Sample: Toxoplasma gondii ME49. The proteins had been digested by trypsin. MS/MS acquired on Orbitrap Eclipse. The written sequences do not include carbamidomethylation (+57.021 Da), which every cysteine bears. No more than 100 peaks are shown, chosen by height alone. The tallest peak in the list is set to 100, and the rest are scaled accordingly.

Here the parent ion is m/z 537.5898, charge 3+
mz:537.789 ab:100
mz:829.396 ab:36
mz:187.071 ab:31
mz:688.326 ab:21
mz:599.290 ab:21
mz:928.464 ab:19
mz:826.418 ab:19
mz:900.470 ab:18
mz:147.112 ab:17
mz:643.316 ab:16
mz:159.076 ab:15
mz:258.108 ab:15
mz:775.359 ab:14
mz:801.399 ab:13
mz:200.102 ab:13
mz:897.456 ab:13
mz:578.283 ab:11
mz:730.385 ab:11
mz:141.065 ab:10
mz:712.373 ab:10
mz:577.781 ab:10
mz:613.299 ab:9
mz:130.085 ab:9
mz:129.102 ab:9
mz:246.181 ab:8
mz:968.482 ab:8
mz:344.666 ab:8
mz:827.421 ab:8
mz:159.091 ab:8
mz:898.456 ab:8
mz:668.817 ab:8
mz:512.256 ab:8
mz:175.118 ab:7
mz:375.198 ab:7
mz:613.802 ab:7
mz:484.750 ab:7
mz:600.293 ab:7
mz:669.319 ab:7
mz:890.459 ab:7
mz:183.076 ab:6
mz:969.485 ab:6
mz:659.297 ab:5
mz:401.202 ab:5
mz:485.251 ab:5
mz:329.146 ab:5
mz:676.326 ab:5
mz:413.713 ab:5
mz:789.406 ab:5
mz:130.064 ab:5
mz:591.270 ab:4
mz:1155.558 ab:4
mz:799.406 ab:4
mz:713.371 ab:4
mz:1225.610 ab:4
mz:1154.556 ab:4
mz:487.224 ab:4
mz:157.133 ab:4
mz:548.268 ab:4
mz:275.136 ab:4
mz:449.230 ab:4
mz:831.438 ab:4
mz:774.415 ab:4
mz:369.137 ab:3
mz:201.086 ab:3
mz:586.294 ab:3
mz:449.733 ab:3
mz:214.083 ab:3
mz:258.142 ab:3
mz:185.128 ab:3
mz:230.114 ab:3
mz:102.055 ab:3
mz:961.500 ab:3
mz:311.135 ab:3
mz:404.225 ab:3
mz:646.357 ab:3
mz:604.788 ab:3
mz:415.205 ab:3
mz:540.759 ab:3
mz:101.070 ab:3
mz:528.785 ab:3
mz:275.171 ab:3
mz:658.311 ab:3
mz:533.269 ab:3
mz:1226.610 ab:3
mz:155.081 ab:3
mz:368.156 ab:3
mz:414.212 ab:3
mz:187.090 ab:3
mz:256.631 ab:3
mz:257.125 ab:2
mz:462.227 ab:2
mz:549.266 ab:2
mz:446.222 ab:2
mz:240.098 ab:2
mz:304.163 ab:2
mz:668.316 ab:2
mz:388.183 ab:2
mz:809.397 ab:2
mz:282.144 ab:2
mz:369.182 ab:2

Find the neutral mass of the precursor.
1609.748 Da, where the mass equals 3 times (m/z − 1.00728).

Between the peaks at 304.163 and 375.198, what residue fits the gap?
It works out to 71.035, which fits alanine (A) (residue mass 71.037).

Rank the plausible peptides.
GEAQAGEAANLSHAER
Reliability: confident

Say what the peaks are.
mz,ion
175.12,y1 +R
304.16,y2 +E
375.20,y3 +A
512.26,y4 +H
256.63,y4++
599.29,y5 +S
712.37,y6 +L
826.42,y7 +N
413.71,y7++
897.46,y8 +A
449.23,y8++
968.48,y9 +A
484.75,y9++
1154.56,y11 +GE
577.78,y11++
613.30,y12++ +A
187.07,b2 +GE
258.11,b3 +A
809.40,y7-NH3
540.76,y10-NH3++
604.79,y12-NH3++
668.32,y13-H2O++
668.82,y13-NH3++
240.10,b3-H2O
368.16,b4-H2O
369.14,b4-NH3
159.08,a2
230.11,a3
257.13,internal QAG
311.14,internal EAQ-H2O
329.15,internal EAQ
101.07,Q immonium
102.06,E immonium
414.21,y7++ isotope
449.73,y8++ isotope
485.25,y9++ isotope
578.28,y11++ isotope
600.29,y5 isotope
613.80,y12++ isotope
669.32,y13-NH3++ isotope
713.37,y6 isotope
827.42,y7 isotope
898.46,y8 isotope
969.49,y9 isotope
1155.56,y11 isotope
Probable second peptide in the scan: SRNEVGWVK (2+), giving y1 147.11, y2 246.18, b4 487.22, b5 586.29, b6 643.32, b7 829.40, y7 831.44, b8 928.46